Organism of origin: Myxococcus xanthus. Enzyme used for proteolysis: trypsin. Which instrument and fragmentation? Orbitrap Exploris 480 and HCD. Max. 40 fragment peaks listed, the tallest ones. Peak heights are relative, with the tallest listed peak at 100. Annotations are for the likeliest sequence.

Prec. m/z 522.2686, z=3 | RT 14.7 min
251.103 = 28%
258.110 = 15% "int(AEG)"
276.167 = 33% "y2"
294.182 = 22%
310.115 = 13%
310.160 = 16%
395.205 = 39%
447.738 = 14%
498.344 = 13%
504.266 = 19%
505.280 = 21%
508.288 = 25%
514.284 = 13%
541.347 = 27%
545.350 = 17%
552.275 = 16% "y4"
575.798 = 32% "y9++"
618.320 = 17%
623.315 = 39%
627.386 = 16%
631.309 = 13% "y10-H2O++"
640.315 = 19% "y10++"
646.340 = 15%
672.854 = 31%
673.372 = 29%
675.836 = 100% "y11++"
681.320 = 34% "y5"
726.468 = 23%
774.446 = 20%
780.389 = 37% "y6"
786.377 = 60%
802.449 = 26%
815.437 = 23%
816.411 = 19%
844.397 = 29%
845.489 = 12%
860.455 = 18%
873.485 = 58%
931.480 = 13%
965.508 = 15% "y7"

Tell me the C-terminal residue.
That is arginine (R).

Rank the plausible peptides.
1. TLAEGQK(+57.02)VEFETR | 90%

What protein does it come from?
Cold-shock protein (cspA, Q9ZFK9), residues 41 to 53.

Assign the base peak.
The ion y11++ gives the peak at m/z 675.836; it corresponds to the last 11 residues (AEGQKVEFETR), charge 2+.